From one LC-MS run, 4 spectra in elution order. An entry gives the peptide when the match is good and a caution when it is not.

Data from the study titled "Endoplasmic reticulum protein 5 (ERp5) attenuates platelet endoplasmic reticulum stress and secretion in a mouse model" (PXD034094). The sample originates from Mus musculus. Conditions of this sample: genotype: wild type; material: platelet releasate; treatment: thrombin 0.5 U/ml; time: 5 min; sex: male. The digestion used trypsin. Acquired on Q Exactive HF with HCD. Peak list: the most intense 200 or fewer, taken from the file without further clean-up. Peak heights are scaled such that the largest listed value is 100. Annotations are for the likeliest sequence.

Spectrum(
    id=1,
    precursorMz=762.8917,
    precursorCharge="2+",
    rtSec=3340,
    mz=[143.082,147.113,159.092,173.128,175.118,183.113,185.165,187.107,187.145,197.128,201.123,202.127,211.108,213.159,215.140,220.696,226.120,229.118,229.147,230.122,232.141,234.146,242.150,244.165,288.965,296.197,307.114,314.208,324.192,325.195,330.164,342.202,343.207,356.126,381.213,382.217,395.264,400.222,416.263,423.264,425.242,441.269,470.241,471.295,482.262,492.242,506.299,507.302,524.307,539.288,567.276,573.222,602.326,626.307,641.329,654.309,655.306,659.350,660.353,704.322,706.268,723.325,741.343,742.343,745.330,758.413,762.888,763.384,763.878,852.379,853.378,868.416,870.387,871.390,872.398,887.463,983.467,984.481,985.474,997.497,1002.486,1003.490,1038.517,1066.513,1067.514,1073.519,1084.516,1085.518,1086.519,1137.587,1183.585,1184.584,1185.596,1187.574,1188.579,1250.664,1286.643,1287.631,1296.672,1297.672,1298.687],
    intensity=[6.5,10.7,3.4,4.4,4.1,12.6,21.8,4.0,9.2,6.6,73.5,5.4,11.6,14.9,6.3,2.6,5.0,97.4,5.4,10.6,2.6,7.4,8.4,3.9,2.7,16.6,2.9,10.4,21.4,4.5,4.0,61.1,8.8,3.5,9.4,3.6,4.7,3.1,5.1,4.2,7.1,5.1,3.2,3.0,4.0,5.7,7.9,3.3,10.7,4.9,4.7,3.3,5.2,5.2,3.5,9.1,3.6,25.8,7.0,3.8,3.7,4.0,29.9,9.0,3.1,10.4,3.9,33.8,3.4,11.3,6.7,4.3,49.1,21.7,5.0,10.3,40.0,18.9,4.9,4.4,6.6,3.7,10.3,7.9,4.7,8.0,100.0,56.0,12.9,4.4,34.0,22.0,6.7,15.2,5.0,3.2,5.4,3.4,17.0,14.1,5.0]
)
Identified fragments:
y1	147.11
y2	234.15
y3	381.21
y4	482.26
y5	539.29
y6	654.31
y7	741.34
y8	870.39
y9	983.47
y9(2+)	492.24
y10	1084.52
y11	1183.59
y12	1296.67
b2	229.12
b3	342.20
b4	441.27
y7-H2O	723.33
y8-H2O	852.38
y10-H2O	1066.51
b2-H2O	211.11
b3-H2O	324.19
b4-H2O	423.26
b5-H2O	524.31
a2	201.12
a3	314.21
internal VL-CO	185.17
internal TI-CO	187.15
internal TI-H2O	197.13
internal VL	213.16
internal TI	215.14
internal IES	330.16
a2 isotope	202.13
b2 isotope	230.12
b3-H2O isotope	325.20
b3 isotope	343.21
y3 isotope	382.22
y6 isotope	655.31
y7 isotope	742.34
y8-H2O isotope	853.38
y8 isotope	871.39
y8 2nd isotope	872.40
y10-H2O isotope	1067.51
y10 isotope	1085.52
y10 2nd isotope	1086.52
y11 isotope	1184.58
y11 2nd isotope	1185.60
y12 isotope	1297.67
Proposed sequence: EVLVTIESS(fo)GTFSK
P(correct): 60%
Other contenders: EVLVTIES(fo)SGTFSK - 20%; EVLVTIESSGT(fo)FSK - 5%; none of these - 15%
The doubt is over which residue is modified.
Species: Mus musculus

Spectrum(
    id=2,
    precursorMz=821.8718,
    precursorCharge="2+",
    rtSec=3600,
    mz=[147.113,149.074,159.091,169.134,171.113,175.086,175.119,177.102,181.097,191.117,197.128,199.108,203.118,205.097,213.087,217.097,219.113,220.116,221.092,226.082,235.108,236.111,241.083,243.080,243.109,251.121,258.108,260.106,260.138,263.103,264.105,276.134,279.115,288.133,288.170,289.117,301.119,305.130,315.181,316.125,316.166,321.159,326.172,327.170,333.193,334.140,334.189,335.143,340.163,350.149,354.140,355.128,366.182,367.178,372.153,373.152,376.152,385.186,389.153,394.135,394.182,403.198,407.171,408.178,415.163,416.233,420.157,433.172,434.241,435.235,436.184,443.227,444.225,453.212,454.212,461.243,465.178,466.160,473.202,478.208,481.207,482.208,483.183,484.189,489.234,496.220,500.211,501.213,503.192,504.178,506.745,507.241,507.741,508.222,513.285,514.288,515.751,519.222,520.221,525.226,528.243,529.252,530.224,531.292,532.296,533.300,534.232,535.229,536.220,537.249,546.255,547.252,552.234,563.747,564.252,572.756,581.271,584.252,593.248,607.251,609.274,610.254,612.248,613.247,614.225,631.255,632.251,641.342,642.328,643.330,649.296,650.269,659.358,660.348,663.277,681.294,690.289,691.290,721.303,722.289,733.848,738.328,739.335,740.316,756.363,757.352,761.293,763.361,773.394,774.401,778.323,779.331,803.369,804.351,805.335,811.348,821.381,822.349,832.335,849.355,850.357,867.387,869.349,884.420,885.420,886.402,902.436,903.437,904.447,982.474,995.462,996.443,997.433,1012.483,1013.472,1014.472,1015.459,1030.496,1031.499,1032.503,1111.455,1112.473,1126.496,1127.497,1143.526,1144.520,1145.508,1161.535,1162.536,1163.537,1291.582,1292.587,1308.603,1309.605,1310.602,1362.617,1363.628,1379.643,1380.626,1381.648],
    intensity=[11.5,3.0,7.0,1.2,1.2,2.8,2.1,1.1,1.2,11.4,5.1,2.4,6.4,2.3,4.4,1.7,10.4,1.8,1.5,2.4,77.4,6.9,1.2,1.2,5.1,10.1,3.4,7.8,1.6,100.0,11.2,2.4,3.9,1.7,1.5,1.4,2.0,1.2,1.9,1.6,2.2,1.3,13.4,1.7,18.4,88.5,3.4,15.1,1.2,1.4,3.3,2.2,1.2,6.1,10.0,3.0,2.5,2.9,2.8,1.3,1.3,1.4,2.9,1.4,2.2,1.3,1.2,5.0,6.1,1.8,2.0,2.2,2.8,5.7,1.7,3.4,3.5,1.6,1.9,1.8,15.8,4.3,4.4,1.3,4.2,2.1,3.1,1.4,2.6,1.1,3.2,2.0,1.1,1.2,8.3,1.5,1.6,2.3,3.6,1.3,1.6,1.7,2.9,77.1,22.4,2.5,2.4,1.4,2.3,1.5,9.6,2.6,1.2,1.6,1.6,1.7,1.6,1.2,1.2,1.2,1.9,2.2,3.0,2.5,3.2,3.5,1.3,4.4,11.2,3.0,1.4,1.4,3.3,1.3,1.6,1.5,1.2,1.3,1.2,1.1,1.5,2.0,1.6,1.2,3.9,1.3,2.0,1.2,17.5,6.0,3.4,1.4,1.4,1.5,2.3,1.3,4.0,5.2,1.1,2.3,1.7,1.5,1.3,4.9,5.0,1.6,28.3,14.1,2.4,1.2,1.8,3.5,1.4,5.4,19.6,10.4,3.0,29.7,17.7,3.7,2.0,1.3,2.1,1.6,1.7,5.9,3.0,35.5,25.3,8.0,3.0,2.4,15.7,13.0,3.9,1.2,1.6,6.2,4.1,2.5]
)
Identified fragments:
y1	147.11
y2	333.19
y3	434.24
y4	531.29
y5	659.36
y6	773.39
y7	902.44
y8	1030.50
y8(2+)	515.75
y9	1161.54
y9(2+)	581.27
y10	1308.60
y11	1379.64
b2	263.10
b3	334.14
b4	481.21
b5	612.25
b7	869.35
b9	1111.46
y2-H2O	315.18
y2-NH3	316.17
y3-H2O	416.23
y4-H2O	513.29
y5-H2O	641.34
y5-NH3	642.33
y6-NH3	756.36
y7-H2O	884.42
y8-H2O	1012.48
y8-NH3	1013.47
y8-H2O(2+)	506.75
y9-H2O	1143.53
y9-NH3(2+)	572.76
y10-NH3	1291.58
y11-NH3	1362.62
b3-H2O	316.13
a2	235.11
a4	453.21
a5	584.25
internal PT-CO	171.11
internal PT-H2O	181.10
internal FA-CO	191.12
internal PT	199.11
internal FA	219.11
internal NQ	243.11
internal FM-CO	251.12
internal QE	258.11
internal MQ	260.11
internal TW-CO	260.14
internal FM	279.12
internal TW	288.13
internal NQP	340.16
internal QEN-H2O	354.14
internal FAF	366.18
internal PTW-H2O	367.18
internal QEN	372.15
internal PTW	385.19
internal AFMQ	478.21
internal QENQ	500.21
internal MQEN	503.19
internal FMQE	536.22
imm(W)	159.09
internal FA isotope	220.12
a2 isotope	236.11
b2 isotope	264.11
b3 isotope	335.14
internal QEN isotope	373.15
a4 isotope	454.21
b4 isotope	482.21
internal QENQ isotope	501.21
y8-H2O(2+) isotope	507.24
y8-H2O(2+) 2nd isotope	507.74
y4-H2O isotope	514.29
y4 isotope	532.30
y4 2nd isotope	533.30
b5 isotope	613.25
y5-NH3 isotope	643.33
y6 isotope	774.40
y7-H2O isotope	885.42
y7 isotope	903.44
y7 2nd isotope	904.45
y8-NH3 isotope	1014.47
y8 isotope	1031.50
y8 2nd isotope	1032.50
y9-H2O isotope	1144.52
y9 isotope	1162.54
y9 2nd isotope	1163.54
y10-NH3 isotope	1292.59
y10 isotope	1309.61
y10 2nd isotope	1310.60
y11-NH3 isotope	1363.63
Proposed sequence: DFAFMQENQPTWK as its M+1 isotope
P(correct): 99%
Backbone bonds with an ion: 11 of 12
Species: Mus musculus

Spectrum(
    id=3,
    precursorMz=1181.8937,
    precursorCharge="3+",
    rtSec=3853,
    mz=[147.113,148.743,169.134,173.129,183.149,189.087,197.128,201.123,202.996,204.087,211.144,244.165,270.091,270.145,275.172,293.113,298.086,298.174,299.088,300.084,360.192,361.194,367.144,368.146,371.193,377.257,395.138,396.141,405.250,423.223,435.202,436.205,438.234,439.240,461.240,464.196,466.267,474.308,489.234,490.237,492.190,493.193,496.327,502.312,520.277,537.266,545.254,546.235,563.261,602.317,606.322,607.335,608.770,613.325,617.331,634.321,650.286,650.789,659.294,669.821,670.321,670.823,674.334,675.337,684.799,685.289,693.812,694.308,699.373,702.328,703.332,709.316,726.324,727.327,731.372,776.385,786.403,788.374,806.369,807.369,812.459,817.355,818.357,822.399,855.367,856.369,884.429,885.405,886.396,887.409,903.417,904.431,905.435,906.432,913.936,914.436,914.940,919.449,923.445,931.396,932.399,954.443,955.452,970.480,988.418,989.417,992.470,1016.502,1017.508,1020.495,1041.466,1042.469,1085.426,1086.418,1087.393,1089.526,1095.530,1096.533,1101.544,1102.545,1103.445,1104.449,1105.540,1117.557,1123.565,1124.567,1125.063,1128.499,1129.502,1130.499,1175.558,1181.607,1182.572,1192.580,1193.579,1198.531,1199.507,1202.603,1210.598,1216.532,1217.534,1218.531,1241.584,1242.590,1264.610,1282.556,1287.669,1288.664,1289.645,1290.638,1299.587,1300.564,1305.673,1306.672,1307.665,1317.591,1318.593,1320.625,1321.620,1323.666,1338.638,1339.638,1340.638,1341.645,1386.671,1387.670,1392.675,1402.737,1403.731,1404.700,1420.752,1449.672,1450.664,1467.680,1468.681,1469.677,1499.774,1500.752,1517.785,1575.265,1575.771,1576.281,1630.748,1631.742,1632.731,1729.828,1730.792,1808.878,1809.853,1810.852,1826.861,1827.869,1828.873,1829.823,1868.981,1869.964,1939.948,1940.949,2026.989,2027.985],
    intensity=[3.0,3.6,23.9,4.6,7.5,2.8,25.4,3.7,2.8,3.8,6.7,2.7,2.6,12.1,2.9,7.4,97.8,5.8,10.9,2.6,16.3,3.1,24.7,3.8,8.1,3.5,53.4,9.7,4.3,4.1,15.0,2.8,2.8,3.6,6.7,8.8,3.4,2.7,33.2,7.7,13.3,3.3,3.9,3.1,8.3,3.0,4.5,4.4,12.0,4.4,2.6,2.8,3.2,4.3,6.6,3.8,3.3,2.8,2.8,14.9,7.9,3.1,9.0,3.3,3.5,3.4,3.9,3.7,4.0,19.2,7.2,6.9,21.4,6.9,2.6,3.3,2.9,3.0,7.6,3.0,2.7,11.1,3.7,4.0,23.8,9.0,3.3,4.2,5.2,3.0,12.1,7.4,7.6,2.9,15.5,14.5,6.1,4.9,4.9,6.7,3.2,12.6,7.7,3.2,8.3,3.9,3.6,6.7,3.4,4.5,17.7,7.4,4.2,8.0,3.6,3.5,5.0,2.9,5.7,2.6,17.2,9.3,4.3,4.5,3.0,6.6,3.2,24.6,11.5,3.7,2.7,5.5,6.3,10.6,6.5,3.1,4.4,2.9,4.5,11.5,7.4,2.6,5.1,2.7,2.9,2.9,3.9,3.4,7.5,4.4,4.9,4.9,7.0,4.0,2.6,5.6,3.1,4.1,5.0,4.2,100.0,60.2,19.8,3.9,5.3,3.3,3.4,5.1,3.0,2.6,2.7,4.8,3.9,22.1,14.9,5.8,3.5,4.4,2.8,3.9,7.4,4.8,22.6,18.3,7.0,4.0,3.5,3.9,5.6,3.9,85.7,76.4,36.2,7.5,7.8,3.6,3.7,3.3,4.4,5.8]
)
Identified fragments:
y1	147.11
y2	275.17
y3	435.20
y4	563.26
y5	726.32
y6	855.37
y7	954.44
y8	1041.47
y9	1128.50
y10	1241.58
y11	1338.64
y11(2+)	669.82
y12	1467.68
y13	1630.75
y15	1826.86
y15(2+)	913.94
y16	1939.95
y16(2+)	970.48
y17	2026.99
y28(2+)	1575.27
b3	298.09
b4	395.14
b5	492.19
b7	702.33
b8	817.36
b9	931.40
b10	988.42
b11	1103.45
b12	1216.53
y4-H2O	545.25
y4-NH3	546.24
y11-H2O	1320.63
y11-NH3	1321.62
y12-H2O	1449.67
y15-NH3	1809.85
y19-NH3(2+)	1105.54
b11-H2O	1085.43
b11-NH3	1086.42
b12-NH3	1199.51
a3	270.09
a4	367.14
a5	464.20
a7	674.33
internal PV-CO	169.13
internal SL-CO	173.13
internal PI-CO	183.15
internal TS	189.09
internal PV	197.13
internal SL	201.12
internal PI	211.14
internal YE	293.11
internal SLP	298.17
internal PVY	360.19
internal PPPI	405.25
internal PPID	423.22
internal PVYE	489.23
internal PPPID	520.28
internal PPIDN	537.27
internal PPPPID	617.33
internal PPPIDN	634.32
internal PVYEPL	699.37
b3 isotope	299.09
internal PVY isotope	361.19
a4 isotope	368.15
b4 isotope	396.14
y3 isotope	436.21
internal PVYE isotope	490.24
b5 isotope	493.19
y11(2+) isotope	670.32
y11(2+) 2nd isotope	670.82
a7 isotope	675.34
b7 isotope	703.33
y5 isotope	727.33
b8 isotope	818.36
y6 isotope	856.37
y15(2+) isotope	914.44
y15(2+) 2nd isotope	914.94
b9 isotope	932.40
y7 isotope	955.45
b10 isotope	989.42
y8 isotope	1042.47
b11 isotope	1104.45
y9 isotope	1129.50
y9 2nd isotope	1130.50
b12 isotope	1217.53
b12 2nd isotope	1218.53
y10 isotope	1242.59
y11 isotope	1339.64
y11 2nd isotope	1340.64
y11 3rd isotope	1341.65
y12-H2O isotope	1450.66
y12 isotope	1468.68
y12 2nd isotope	1469.68
y28(2+) isotope	1575.77
y28(2+) 2nd isotope	1576.28
y13 isotope	1631.74
y15-NH3 isotope	1810.85
y15 isotope	1827.87
y15 2nd isotope	1828.87
y16 isotope	1940.95
y17 isotope	2027.99
Proposed sequence: C(pyrocam)GPPPPIDNGDITSLSLPVYEPLSSVEYQC(cam)QK
P(correct): 70%
Other contenders: none of these - 30%

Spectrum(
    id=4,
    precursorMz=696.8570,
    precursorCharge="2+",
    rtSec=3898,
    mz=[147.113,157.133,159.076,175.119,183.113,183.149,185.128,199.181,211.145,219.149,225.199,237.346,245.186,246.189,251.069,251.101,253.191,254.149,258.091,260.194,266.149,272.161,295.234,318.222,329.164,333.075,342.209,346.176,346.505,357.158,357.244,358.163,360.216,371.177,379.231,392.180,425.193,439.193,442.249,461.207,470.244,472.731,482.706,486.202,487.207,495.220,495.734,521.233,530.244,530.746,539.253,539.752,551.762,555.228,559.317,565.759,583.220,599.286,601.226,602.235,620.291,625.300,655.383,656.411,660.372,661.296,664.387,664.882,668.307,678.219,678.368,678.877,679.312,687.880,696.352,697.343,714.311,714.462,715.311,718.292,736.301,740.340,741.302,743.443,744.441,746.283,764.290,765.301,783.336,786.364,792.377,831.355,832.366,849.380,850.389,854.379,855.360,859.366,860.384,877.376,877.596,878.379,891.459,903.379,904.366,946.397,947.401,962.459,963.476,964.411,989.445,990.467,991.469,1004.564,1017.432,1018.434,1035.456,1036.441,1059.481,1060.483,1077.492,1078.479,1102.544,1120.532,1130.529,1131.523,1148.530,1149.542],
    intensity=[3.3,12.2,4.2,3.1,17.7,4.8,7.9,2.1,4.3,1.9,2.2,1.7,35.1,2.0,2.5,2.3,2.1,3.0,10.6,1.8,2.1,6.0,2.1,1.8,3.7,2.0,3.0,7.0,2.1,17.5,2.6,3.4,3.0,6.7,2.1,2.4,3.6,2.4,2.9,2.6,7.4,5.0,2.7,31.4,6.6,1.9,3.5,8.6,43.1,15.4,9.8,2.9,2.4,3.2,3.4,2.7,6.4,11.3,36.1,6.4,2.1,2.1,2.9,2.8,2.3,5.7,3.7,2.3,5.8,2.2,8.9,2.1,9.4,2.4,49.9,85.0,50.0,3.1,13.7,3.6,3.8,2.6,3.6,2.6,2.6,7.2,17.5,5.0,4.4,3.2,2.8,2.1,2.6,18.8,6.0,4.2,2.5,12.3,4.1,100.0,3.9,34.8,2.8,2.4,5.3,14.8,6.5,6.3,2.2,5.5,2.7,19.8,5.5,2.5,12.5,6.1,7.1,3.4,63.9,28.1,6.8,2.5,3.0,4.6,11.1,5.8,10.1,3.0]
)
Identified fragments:
y2	245.19
b2	211.15
b3	371.18
b4	470.24
b5	599.29
b6	714.31
b7	877.38
b8	990.47
b9	1077.49
b10	1148.53
b7-H2O	859.37
b9-H2O	1059.48
b10-H2O	1130.53
a2	183.15
a4	442.25
a7	849.38
a8	962.46
a10	1120.53
internal LSA-H2O	254.15
internal LSA	272.16
internal PC(cam)V	357.16
internal DYL	392.18
internal PC(cam)VE	486.20
internal PC(cam)VED	601.23
internal PC(cam)VEDY	764.29
y2 isotope	246.19
internal PC(cam)V isotope	358.16
internal PC(cam)VE isotope	487.21
internal PC(cam)VED isotope	602.24
b6 isotope	715.31
internal PC(cam)VEDY isotope	765.30
a7 isotope	850.39
b7 isotope	878.38
b8 isotope	991.47
b9-H2O isotope	1060.48
b10-H2O isotope	1131.52
b10 isotope	1149.54
Proposed sequence: LPC(cam)VEDYLSAIL
P(correct): 99%
Mass error: -0.9 ppm
Backbone bonds with an ion: 9 of 11
Species: Mus musculus
Termini: one end was not made by the enzyme